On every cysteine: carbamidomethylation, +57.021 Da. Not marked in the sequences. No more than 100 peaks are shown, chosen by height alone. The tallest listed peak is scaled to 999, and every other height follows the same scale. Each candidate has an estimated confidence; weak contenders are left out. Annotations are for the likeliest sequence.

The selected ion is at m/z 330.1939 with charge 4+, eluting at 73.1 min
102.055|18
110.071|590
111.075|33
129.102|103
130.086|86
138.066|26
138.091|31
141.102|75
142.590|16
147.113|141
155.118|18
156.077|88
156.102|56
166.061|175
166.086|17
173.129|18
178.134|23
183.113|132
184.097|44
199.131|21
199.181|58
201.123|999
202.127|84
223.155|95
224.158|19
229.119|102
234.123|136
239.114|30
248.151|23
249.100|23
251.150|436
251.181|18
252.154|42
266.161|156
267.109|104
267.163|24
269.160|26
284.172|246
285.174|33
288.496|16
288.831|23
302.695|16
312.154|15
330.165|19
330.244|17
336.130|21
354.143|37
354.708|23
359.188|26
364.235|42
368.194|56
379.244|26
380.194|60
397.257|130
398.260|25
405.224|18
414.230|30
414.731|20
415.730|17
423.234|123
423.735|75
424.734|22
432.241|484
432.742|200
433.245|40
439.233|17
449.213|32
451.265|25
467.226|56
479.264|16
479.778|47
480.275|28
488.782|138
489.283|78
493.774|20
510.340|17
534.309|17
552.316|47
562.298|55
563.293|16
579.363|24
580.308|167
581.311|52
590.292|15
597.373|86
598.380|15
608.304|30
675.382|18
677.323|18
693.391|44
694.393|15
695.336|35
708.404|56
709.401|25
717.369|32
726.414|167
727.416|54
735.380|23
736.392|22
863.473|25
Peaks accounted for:
y1 +K 147.113
y2 +H 284.172
y2^2 142.590
y3 +L 397.257
y3^2 199.131
y4 +I 510.340
y5 +S 597.373
y6 +E 726.414
y7 +H 863.473
y7^2 432.241
y7^3 288.496
y8^2 +I 488.782
b2 +LD 229.119
y1-18 129.102
y1-17 130.086
y2-18 266.161
y3-18 379.244
y5-18 579.363
y6-18 708.404
y6-18^2 354.708
y7-18^2 423.234
y8-18^2 479.778
a2 201.123
internal IH-28 223.155
internal HE-28 239.114
internal HE-18 249.100
internal IH 251.150
internal HE 267.109
internal ESI-18 312.154
internal ESI 330.165
internal HES-18 336.130
internal HES 354.143
internal LIH 364.235
internal IHE 380.194
internal SILH 451.265
internal IHES 467.226
internal DLIH 479.264
Imm-E 102.055
Imm-H 110.071
Imm-H 13C 111.075
a2 13C 202.127
internal IH-28 13C 224.158
internal IH 13C 252.154
y2-18 13C 267.163
y2 13C 285.174
y3 13C 398.260
y7-18^2 13C 423.735
y7^2 13C 432.742
y7^2 13C2 433.245
y8-18^2 13C 480.275
y8^2 13C 489.283
y5 13C 598.380
y6-18 13C 709.401
y6 13C 727.416
Leading candidate: LDLIHESILHK (99%)
Molecular formula: C60H100N16O17; Theoretical neutral mass: 1316.7452 Da; Precursor mass error: +1.0 ppm; Matched intensity: 75%; Backbone bonds with an ion: 9 of 10; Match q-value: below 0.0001

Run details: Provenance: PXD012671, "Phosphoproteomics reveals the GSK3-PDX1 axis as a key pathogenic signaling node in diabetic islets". Organisms in this study: Homo sapiens and Mus musculus. Digestion was done with trypsin. Instrument: Q Exactive; fragmentation: HCD.